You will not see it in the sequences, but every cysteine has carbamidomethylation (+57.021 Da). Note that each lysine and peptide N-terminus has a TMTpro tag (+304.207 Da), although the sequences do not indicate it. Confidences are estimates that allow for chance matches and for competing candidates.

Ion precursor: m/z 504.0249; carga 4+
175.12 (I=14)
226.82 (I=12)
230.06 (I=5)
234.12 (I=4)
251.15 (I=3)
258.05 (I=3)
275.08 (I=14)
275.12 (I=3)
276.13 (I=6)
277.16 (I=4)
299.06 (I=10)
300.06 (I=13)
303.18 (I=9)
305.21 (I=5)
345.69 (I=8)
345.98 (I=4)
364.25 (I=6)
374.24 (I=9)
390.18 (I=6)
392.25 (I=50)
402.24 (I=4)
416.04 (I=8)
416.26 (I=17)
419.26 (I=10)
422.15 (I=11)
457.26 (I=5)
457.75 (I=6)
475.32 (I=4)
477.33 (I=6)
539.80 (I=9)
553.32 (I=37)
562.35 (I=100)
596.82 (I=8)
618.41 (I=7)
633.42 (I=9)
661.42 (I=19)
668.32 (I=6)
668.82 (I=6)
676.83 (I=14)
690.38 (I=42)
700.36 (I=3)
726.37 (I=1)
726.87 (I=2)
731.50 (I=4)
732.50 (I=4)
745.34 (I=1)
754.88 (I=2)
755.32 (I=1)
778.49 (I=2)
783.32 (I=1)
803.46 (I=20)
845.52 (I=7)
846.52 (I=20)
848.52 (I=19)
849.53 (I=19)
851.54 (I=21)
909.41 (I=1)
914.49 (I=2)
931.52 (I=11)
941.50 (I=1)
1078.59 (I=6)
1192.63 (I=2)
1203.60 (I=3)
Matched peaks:
175.12  y1
303.18  y2
416.26  y3
553.32  y4
277.16  y4²⁺
690.38  y5
345.69  y5²⁺
803.46  y6
402.24  y6²⁺
931.52  y7
1078.59  y8
539.80  y8²⁺
1192.63  y9
596.82  y9²⁺
676.83  y10²⁺
726.37  y11²⁺
754.88  y12²⁺
392.25  b1
562.35  b3
661.42  b4
914.49  y7-NH3
457.75  y7-NH3²⁺
668.32  y10-NH3²⁺
364.25  a1
477.33  a2
633.42  a4
251.15  int(IH)
275.08  int(CN)
275.12  int(HH)
276.13  int(FQ)
390.18  int(NFQ)
422.15  int(CNF)
305.21  tag ion
668.82  y10-NH3²⁺ 13C
726.87  y11²⁺ 13C
What it could be:
- SIGVCNFQIHHLQR 99%
Monoisotopic mass: 2012.0699 Da; Mass error: +0.3 ppm; Explained intensity: 70%

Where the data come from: The digesting enzyme was trypsin. Instrument used: Orbitrap Fusion Lumos.